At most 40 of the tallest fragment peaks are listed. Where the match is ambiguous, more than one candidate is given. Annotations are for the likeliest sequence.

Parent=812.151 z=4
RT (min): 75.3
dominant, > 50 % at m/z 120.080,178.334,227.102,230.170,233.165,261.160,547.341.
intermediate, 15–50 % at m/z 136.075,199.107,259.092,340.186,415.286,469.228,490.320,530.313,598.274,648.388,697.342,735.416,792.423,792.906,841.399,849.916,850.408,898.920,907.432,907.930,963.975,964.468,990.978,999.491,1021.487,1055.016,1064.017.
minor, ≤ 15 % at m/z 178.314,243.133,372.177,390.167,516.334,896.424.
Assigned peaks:
490.320	y2 +K(+229.16)N
547.341	y3 +G
648.388	y4 +T
735.416	y5 +S
849.916	y15^2
907.432	y16^2 +D
963.975	y17^2 +L
999.491	y18^2 +A
261.160	b2 +IF
1021.487	b8
530.313	y3-NH3
841.399	y15-NH3^2
898.920	y16-NH3^2
990.978	y18-NH3^2
1055.016	y19-NH3^2
233.165	a2
199.107	int PE-CO
227.102	int PE
243.133	int EI
259.092	int EE
340.186	int PEI
372.177	int EIE
390.167	int YPE
415.286	int GK(+229.16)
469.228	int PEIE
516.334	int TGK(+229.16)
598.274	int PEIEE
697.342	int PEIEEV
120.080	imm(F)
136.075	imm(Y)
230.170	intact tag
907.930	y16^2 13C
964.468	y17^2 13C
Rank 1: IFYPEIEEVQALDDTERGSGGFGSTGK(+229.16)N
How sure: fairly confident
PTMs: a TMT 6/10/11-plex tag on K27; Monoisotopic mass: 3244.5727 Da; Matched intensity: 86%; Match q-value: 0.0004; Protein match: Deoxyuridine 5'-triphosphate nucleotidohydrolase, mitochondrial (DUT, P33316); Protein positions: 225-252; Precursor neutral mass: 3244.575 Da; Residues the ladder does not order: I1-F2, Y3-E8, V9-Q10, D14-G23, K27-N28

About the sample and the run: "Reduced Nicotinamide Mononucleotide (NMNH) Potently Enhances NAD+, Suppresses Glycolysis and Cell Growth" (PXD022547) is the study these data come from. Sample organism: Homo sapiens. The sample: material: cultured cells. Peptides were produced with trypsin as the protease. Instrument: Orbitrap Fusion Lumos (fragmentation by HCD).